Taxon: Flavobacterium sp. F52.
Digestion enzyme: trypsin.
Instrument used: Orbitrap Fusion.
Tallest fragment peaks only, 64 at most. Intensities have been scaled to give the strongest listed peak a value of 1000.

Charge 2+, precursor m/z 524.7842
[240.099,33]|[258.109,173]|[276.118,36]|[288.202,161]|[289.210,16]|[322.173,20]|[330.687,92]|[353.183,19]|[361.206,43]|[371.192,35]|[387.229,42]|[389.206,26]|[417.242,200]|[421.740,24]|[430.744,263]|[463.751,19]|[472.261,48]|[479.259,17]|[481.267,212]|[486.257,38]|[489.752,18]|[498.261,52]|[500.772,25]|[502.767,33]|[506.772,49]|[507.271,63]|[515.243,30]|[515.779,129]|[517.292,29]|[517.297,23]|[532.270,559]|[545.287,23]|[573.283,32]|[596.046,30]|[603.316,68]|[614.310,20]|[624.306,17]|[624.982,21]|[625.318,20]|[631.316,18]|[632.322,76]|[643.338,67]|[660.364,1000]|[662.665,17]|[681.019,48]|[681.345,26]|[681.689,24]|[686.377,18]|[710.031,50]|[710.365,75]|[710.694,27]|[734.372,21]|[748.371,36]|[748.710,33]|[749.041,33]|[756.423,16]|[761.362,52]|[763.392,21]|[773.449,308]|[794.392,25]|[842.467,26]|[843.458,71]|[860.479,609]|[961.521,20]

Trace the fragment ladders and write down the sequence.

In neutral form, the 2+ precursor at m/z 524.7842 has a mass of 1047.554 Da.

y series, C-terminal residue first, counted from water plus a proton (19.018):
y2 288.202: +269.184 = a gap that may be L/I + R (this step gives no order)
y3 417.242: +129.040 = E
y4 532.270: +115.028 = D
y5 660.364: +128.094 = K
y6 773.449: +113.085 = L/I
y7 860.479: +87.030 = S
y8 961.521: +101.042 = T
Difference between MH+ and the last y ion: 87.04 = S

b-ion series, N-terminus onward, starting at 1.007 (a proton):
b(n) 276.118: +275.111 = a gap that may be F + Q, or K + M(+15.99), or M(+15.99) + Q (this step gives no order)
b(n) 517.297: +241.179 = a gap that may be K + L/I (this step gives no order)
b(n) 632.322: +115.025 = D
b(n) 761.362: +129.040 = E
From the last b ion to the whole peptide (MH+, less water): 269.19 = a gap that may be L/I + R (this step gives no order)

Partial sequence: STSLKDE(269.184 Da). L stands for leucine or isoleucine, which have the same mass.

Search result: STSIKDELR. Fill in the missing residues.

269.184: LR, 269.185 by calculation
Its calculated mass is 1047.556 Da, and the precursor gives 1047.554.

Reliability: firm
Fragment matches: b3-H2O at 258.109 | b3 at 276.118 | y2 at 288.202 | y5-NH3^2 at 322.173 | y5^2 at 330.687 | b4-H2O at 371.192 | y6^2 at 387.229 | y3 at 417.242 | y7-H2O^2 at 421.740 | y7^2 at 430.744 | y8-H2O^2 at 472.261 | y8^2 at 481.267 | int IKDE at 486.257 | y4-NH3 at 515.243 | precursor-H2O^2 at 515.779 | b5 at 517.297 | y4 at 532.270 | b6-H2O at 614.310 | b6 at 632.322 | y5-NH3 at 643.338 | y5 at 660.364 | y6-NH3 at 756.423 | b7 at 761.362 | y6 at 773.449 | y7-H2O at 842.467 | y7-NH3 at 843.458 | y7 at 860.479 | y8 at 961.521